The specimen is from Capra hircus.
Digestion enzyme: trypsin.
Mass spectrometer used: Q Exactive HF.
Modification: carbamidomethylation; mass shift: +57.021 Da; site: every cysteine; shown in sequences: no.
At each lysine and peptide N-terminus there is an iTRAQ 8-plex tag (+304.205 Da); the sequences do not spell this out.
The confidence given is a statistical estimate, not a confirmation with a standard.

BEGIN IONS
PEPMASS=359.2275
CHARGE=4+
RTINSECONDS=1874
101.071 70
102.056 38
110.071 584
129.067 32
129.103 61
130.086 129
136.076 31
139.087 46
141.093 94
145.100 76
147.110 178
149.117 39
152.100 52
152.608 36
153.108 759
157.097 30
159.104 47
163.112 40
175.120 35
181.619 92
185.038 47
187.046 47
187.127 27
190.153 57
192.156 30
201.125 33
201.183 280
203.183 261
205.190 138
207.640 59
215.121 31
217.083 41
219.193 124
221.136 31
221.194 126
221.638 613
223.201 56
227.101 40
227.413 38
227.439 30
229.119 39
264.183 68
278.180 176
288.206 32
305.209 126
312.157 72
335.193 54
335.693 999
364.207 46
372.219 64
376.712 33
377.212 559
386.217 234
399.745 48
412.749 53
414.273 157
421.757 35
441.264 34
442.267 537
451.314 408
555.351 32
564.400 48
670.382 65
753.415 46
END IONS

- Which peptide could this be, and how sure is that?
  #1 HLDTVLK (98%)

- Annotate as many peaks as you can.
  {"Imm-H": 110.07, "DT internal": 217.08, "b1++": 221.64, "LD internal": 229.12, "b2++": 278.18, "tag ion": 305.21, "b3++": 335.69, "b4-H2O++": 377.21, "b4++": 386.22, "a1": 414.27, "b1": 442.27, "y1": 451.31, "b2": 555.35, "y2": 564.40, "b3": 670.38, "b4-H2O": 753.42}

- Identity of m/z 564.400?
  mz=564.400; ion=y2; description=the last 2 residues (LK), charge 1+

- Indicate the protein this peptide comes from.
  GPI ethanolamine phosphate transferase 2 C-terminal domain-containing protein (A0A8C2P3S5), residues 262 to 268 (shared; other genes: 3).

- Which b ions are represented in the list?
  b1, b2, b3 and b4.

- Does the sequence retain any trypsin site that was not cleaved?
  There are none.